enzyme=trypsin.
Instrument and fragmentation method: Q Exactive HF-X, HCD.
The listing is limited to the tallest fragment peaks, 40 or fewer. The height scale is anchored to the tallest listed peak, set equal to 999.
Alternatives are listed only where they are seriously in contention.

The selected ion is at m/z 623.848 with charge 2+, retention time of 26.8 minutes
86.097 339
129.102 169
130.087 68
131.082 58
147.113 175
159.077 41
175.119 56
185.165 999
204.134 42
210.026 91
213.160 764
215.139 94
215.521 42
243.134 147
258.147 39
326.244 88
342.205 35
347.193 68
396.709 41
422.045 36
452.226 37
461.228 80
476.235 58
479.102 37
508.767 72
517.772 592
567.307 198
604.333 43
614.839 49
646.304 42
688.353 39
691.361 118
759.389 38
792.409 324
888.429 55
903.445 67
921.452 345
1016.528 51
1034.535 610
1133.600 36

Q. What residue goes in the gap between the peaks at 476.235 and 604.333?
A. The gap amounts to 128.098; the matching residue is lysine (K) at residue mass 128.095.

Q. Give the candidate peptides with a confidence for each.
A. LVLETSKEAEK
Conf.: 0.99

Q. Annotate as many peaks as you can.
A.
m/z 185.165: a2
m/z 213.160: b2
m/z 1034.535: y9
m/z 517.772: y9 2+
m/z 921.452: y8
m/z 86.097: imm L/I
m/z 792.409: y7
m/z 567.307: y10 2+
m/z 147.113: y1
m/z 129.102: y1-H2O
m/z 243.134: int(LE)
m/z 691.361: y6
m/z 215.139: int(LE-CO)
m/z 326.244: b3
m/z 461.228: y8 2+
m/z 508.767: y9-H2O 2+
m/z 130.087: y1-NH3
m/z 347.193: y3
m/z 903.445: y8-H2O
m/z 476.235: y4
m/z 1016.528: y9-H2O
m/z 614.839: precursor-H2O 2+
m/z 604.333: y5
m/z 396.709: y7 2+
m/z 258.147: y2-H2O
m/z 452.226: y8-H2O 2+
m/z 1133.600: y10
m/z 342.205: int(VLE)

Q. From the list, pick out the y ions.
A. y1, y3, y4, y5, y6, y7, y8, y9 and y10.

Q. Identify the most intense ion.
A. The ion a2 gives the peak at m/z 185.165; it corresponds to the first 2 residues (LV), charge 1+, minus CO.

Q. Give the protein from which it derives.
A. PDZ domain-containing protein (Esi_0082_0088, D8LTE7), residues 162 to 172.

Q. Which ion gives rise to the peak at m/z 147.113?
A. The m/z 147.113 peak is y1, meaning the last residue (K), charge 1+.